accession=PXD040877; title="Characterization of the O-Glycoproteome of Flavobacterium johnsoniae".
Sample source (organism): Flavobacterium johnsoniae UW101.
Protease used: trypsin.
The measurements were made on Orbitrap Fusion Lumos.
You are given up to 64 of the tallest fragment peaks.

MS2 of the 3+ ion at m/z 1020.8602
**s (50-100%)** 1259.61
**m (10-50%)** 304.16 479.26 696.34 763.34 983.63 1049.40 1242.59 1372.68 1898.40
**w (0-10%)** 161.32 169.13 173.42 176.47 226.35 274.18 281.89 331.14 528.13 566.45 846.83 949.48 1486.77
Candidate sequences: {"SWGLYDKVWQAGAILLPVNSVGVMGDER": "very likely"}
Molecular formula: C139H214N36O40S | Share of listed intensity explained: 56% | Bonds covered: 7 of 27 | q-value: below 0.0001 | From protein: GMP synthase [glutamine-hydrolyzing] (guaA, A5FHB4) | Residues: 421-448 | Protein's organism: Flavobacterium johnsoniae | Order not shown by the fragments: S1-G3, L4-V8, W9-G12, A13-L15, P17-V21, G22-D26, E27-R28
Peak labels: y2 (304.16); b3 (331.14); b12^2 (696.34); y7 (763.34); b8 (949.48); y12 (1259.61); y13 (1372.68)